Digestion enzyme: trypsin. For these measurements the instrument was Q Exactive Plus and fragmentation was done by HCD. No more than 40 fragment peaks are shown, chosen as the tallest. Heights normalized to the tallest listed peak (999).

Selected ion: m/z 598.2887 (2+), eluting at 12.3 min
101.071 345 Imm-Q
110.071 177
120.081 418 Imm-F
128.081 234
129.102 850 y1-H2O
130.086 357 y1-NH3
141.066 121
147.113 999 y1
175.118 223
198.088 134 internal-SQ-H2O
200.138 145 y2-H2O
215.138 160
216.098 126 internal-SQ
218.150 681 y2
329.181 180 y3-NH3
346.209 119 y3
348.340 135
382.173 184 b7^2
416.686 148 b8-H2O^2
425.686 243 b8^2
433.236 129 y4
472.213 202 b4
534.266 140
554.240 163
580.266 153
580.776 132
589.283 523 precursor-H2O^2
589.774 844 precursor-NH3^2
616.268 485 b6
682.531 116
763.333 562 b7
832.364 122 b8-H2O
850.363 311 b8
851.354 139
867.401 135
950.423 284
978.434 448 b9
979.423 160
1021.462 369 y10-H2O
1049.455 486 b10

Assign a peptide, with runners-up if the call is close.
RGEESGFSQAK [0.99]

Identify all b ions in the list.
b4, b6, b7, b8, b9 and b10.